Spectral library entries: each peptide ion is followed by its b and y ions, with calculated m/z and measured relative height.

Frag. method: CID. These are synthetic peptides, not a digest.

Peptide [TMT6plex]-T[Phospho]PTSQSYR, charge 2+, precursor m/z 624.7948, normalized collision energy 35
338.182: 2 "y2" / 411.184: 43 "b1" / 425.214: 3 "y3" / 553.273: 9 "y4" / 609.285: 2 "b3" / 640.305: 5 "y5" / 838.405: 100 "y7"

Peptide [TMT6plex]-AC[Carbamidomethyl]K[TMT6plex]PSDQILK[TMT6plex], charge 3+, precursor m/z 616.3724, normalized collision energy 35
301.207: 2 "b1" / 376.276: 8 "y1" / 409.752: 7 "b3^2" / 489.360: 11 "y2" / 501.794: 4 "b5^2" / 515.311: 1 "y7^2" / 559.307: 100 "b6^2" / 602.444: 4 "y3" /
623.337: 9 "b7^2" / 679.879: 12 "b8^2" / 730.502: 26 "y4" / 736.421: 7 "b9^2" / 773.955: 4 "y9^2" / 818.496: 1 "b3" / 845.529: 26 "y5" / 1029.614: 4 "y7"

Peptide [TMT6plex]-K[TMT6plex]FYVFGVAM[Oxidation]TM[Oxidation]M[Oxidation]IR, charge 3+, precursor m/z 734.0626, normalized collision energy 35
435.238: 25 "y3" / 449.284: 75 "b3^2" / 498.818: 100 "b4^2" / 683.321: 50 "y5" / 901.394: 25 "y7"

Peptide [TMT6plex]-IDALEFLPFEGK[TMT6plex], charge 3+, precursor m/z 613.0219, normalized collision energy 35
217.152: 3 "y2^2" / 343.254: 3 "b1" / 376.276: 11 "y1" / 403.734: 100 "y5^2" / 433.297: 47 "y2" / 533.810: 3 "y7^2" / 562.340: 15 "y3" / 598.332: 4 "y8^2" /
709.408: 5 "y4" / 771.445: 9 "b5" / 806.461: 68 "y5" / 918.513: 27 "b6" / 919.545: 9 "y6" / 1031.597: 81 "b7"

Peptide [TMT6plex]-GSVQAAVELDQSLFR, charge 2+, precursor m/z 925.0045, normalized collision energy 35
287.192: 3 "b1" / 374.224: 11 "b2" / 435.271: 2 "y3" / 473.292: 12 "b3" / 522.303: 3 "y4" / 601.351: 27 "b4" / 650.362: 100 "y5" / 672.388: 21 "b5" /
743.425: 35 "b6" / 765.389: 9 "y6" / 842.493: 34 "b7" / 878.473: 23 "y7" / 971.536: 26 "b8" / 1007.516: 19 "y8" / 1084.620: 12 "b9" / 1106.584: 16 "y9" /
1177.621: 22 "y10" / 1199.647: 87 "b10" / 1248.658: 21 "y11" / 1327.706: 5 "b11" / 1376.717: 16 "y12" / 1414.738: 4 "b12" / 1475.785: 6 "y13" / 1527.822: 3 "b13" /
1562.817: 5 "y14" / 1674.890: 7 "b14"

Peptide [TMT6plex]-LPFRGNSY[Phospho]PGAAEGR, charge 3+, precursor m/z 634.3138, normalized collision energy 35
232.140: 39 "y2" / 329.169: 7 "y7^2" / 343.254: 26 "b1" / 361.183: 4 "y3" / 372.242: 21 "b4^2" / 400.753: 10 "b5^2" / 432.220: 9 "y4" / 440.307: 1 "b2" /
457.774: 40 "b6^2" / 501.290: 8 "b7^2" / 503.257: 7 "y5" / 551.222: 2 "y10^2" / 560.279: 9 "y6" / 579.732: 2 "y11^2" / 587.375: 15 "b3" / 622.805: 87 "b8^2" /
657.331: 55 "y7" / 671.331: 5 "b9^2" / 699.842: 15 "b10^2" / 731.317: 20 "y13^2" / 735.361: 34 "b11^2" / 743.477: 2 "b4" / 770.879: 45 "b12^2" / 779.844: 30 "y14^2" /
800.498: 2 "b5" / 835.401: 100 "b13^2" / 863.911: 15 "b14^2" / 900.361: 5 "y8" / 914.541: 2 "b6" / 987.393: 15 "y9" / 1001.573: 1 "b7" / 1101.436: 2 "y10" /
1158.458: 6 "y11" / 1244.603: 3 "b8"

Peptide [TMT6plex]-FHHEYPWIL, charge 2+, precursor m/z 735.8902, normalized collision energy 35
377.239: 2 "b1" / 390.703: 2 "b4^2" / 472.235: 12 "b5^2" / 479.245: 1 "y7^2" / 514.298: 7 "b2" / 520.761: 16 "b6^2" / 528.318: 29 "y4" / 613.801: 63 "b7^2" /
651.356: 10 "b3" / 670.343: 100 "b8^2" / 691.381: 15 "y5" / 780.399: 23 "b4" / 943.462: 82 "b5" / 957.483: 3 "y7" / 1040.515: 1 "b6" / 1094.542: 1 "y8" /
1226.594: 2 "b7"

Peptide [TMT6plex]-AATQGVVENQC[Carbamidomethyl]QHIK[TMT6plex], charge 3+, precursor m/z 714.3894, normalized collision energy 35
301.207: 4 "b1" / 313.713: 17 "y3^2" / 372.244: 9 "b2" / 376.276: 100 "y1" / 377.742: 20 "y4^2" / 457.758: 13 "y5^2" / 473.292: 20 "b3" / 489.360: 61 "y2" /
521.787: 4 "y6^2" / 578.808: 52 "y7^2" / 601.351: 22 "b4" / 626.419: 59 "y3" / 643.330: 20 "y8^2" / 658.372: 30 "b5" / 692.864: 9 "y9^2" / 742.398: 4 "y10^2" /
754.477: 15 "y4" / 757.441: 59 "b6" / 770.909: 7 "y11^2" / 826.904: 70 "b13^2" / 834.938: 4 "y12^2" / 856.509: 41 "b7" / 883.446: 52 "b14^2" / 885.462: 9 "y13^2" /
914.508: 24 "y5" / 920.980: 11 "y14^2" / 985.552: 63 "b8" / 1042.567: 4 "y6" / 1099.594: 9 "b9" / 1156.609: 7 "y7" / 1227.653: 9 "b10" / 1285.652: 4 "y8" /
1387.684: 4 "b11" / 1515.742: 9 "b12"

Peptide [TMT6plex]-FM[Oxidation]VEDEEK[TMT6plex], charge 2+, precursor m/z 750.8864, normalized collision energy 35
376.276: 30 "y1" / 377.239: 19 "b1" / 489.253: 6 "y6^2" / 505.318: 43 "y2" / 524.274: 9 "b2" / 562.771: 7 "y7^2" / 623.342: 18 "b3" / 634.361: 100 "y3" /
867.412: 59 "b5" / 878.430: 26 "y5" / 977.499: 14 "y6" / 996.455: 12 "b6" / 1124.534: 5 "y7" / 1125.497: 24 "b7"

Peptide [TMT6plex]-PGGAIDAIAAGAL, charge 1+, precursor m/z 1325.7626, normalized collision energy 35
384.244: 1 "b2" / 441.266: 4 "b3" / 512.303: 12 "b4" / 625.387: 12 "b5" / 740.414: 100 "b6" / 811.451: 56 "b7" / 924.535: 65 "b8" / 995.572: 62 "b9" /
1066.609: 56 "b10" / 1123.631: 38 "b11" / 1194.668: 50 "b12"

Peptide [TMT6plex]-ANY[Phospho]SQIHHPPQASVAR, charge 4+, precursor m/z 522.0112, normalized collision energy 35
173.116: 1 "y3^2" / 175.119: 8 "y1" / 216.632: 2 "y4^2" / 246.156: 3 "y2" / 252.150: 1 "y5^2" / 301.207: 2 "b1" / 316.180: 2 "y6^2" / 345.224: 7 "y3" /
364.706: 22 "y7^2" / 367.197: 6 "y10^3" / 404.891: 18 "y11^3" / 413.233: 86 "y8^2" / 415.250: 16 "b2" / 432.257: 21 "y4" / 447.578: 4 "y12^3" / 453.213: 8 "b9^3" /
476.588: 15 "y13^3" / 481.762: 19 "y9^2" / 485.564: 10 "b10^3" / 503.294: 59 "y5" / 528.250: 16 "b11^3" / 550.291: 23 "y10^2" / 551.929: 15 "b12^3" / 557.598: 4 "y14^3" /
562.260: 23 "b7^2" / 580.940: 2 "b13^3" / 595.612: 3 "y15^3" / 606.833: 13 "y11^2" / 613.963: 13 "b14^3" / 631.352: 100 "y6" / 658.280: 14 "b3" / 670.863: 8 "y12^2" /
679.316: 5 "b9^2" / 714.379: 4 "y13^2" / 727.843: 5 "b10^2" / 728.405: 8 "y7" / 745.312: 6 "b4" / 791.872: 6 "b11^2" / 825.458: 17 "y8" / 827.390: 5 "b12^2" /
870.906: 2 "b13^2" / 873.371: 15 "b5" / 962.517: 1 "y9" / 986.455: 4 "b6" / 1123.514: 2 "b7"

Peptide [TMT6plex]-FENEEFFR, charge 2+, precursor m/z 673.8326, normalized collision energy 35
322.187: 3 "y2" / 377.239: 21 "b1" / 469.256: 57 "y3" / 485.717: 10 "y7^2" / 506.281: 30 "b2" / 598.298: 47 "y4" / 620.324: 18 "b3" / 727.341: 8 "y5" /
749.367: 45 "b4" / 841.384: 36 "y6" / 878.409: 100 "b5" / 970.427: 46 "y7" / 1025.478: 57 "b6" / 1172.546: 37 "b7"